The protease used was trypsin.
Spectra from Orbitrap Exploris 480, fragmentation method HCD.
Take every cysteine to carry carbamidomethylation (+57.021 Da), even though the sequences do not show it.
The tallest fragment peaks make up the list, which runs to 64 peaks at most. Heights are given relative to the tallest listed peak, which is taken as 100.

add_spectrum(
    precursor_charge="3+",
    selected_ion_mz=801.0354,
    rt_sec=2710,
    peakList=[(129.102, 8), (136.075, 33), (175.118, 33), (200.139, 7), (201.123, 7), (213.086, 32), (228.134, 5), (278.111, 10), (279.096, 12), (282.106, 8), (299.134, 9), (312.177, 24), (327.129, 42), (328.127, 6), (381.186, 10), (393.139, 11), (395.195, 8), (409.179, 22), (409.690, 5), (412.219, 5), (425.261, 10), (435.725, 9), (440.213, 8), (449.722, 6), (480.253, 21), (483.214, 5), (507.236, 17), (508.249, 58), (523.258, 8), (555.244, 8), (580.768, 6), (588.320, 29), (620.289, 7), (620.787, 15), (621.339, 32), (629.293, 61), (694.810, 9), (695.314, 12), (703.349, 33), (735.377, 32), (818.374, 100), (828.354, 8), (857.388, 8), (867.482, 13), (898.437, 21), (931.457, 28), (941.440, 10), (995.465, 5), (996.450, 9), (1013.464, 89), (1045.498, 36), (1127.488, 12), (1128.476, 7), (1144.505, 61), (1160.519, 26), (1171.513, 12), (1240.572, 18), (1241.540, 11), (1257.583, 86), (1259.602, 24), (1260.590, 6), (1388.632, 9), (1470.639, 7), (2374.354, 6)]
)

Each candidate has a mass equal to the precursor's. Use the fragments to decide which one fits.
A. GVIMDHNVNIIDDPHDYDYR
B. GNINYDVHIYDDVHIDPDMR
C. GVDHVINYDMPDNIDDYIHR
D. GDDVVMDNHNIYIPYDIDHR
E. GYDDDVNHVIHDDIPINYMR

Final answer: C, GVDHVINYDMPDNIDDYIHR.

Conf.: very high, 99%
What each peak is: 129.102 [a2] | 136.075 [Y immonium] | 175.118 [y1] | 200.139 [int IN-CO] | 213.086 [int PD] | 228.134 [int IN] | 278.111 [int NY] | 279.096 [int YD] | 312.177 [y2] | 327.129 [int PDN] | 381.186 [a4] | 393.139 [int NYD] | 409.179 [b4] | 409.690 [y6++] | 425.261 [y3] | 440.213 [int PDNI] | 449.722 [b8++] | 480.253 [a5] | 507.236 [b9++] | 508.249 [b5] | 523.258 [y8++] | 580.768 [y9++] | 588.320 [y4] | 620.289 [y10-H2O++] | 620.787 [y10-NH3++] | 621.339 [b6] | 629.293 [y10++] | 694.810 [y11++] | 695.314 [y11++ 13C] | 703.349 [y5] | 735.377 [b7] | 818.374 [y6] | 898.437 [b8] | 931.457 [y7] | 995.465 [b9-H2O] | 996.450 [b9-NH3] | 1013.464 [b9] | 1045.498 [y8] | 1127.488 [b10-NH3] | 1144.505 [b10] | 1160.519 [y9] | 1240.572 [y10-NH3] | 1241.540 [b11] | 1257.583 [y10] | 1388.632 [y11] | 1470.639 [b13]